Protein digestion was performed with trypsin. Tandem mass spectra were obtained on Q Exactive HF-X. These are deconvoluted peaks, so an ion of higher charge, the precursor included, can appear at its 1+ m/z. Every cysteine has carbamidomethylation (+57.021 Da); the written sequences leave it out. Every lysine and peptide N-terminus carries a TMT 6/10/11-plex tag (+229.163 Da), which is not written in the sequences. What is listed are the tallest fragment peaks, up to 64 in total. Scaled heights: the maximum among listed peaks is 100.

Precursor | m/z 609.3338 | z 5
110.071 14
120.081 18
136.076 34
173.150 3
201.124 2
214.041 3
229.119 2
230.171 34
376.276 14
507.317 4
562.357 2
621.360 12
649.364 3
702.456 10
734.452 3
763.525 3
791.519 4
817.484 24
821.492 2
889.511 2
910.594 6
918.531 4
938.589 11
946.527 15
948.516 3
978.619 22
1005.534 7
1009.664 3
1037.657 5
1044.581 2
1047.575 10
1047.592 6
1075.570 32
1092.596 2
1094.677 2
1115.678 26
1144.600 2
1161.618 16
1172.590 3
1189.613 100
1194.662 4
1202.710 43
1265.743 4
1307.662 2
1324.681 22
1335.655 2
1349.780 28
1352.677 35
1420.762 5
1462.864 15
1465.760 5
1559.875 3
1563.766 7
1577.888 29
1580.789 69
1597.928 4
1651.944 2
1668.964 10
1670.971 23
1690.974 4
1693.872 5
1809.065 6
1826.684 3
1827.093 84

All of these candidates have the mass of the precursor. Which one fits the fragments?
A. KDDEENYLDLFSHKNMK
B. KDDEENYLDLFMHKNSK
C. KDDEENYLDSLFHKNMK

A; KDDEENYLDLFSHKNMK. Matched b and y ions: 19 for A, 15 for B and 16 for C.

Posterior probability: 99%
Ion assignments: 1189.613 [b6], 1580.789 [b9], 1202.710 [y6], 1352.677 [b7], 230.171 [tag ion], 136.076 [imm(Y)], 1075.570 [b5], 1577.888 [y9], 1349.780 [y7], 1115.678 [y5], 817.484 [b3], 1324.681 [a7], 978.619 [y4], 120.081 [imm(F)], 1161.618 [a6], 1462.864 [y8], 946.527 [b4], 110.071 [imm(H)], 376.276 [y1], 621.360 [y3], 1047.575 [a5], 702.456 [b2], 1563.766 [b9-NH3], 1693.872 [b10], 1465.760 [b8], 507.317 [y2], 1690.974 [y10], 918.531 [a4], 1172.590 [b6-NH3], 1559.875 [y9-H2O], 229.119 [internal-LD], 201.124 [internal-LD-CO], 1335.655 [b7-NH3]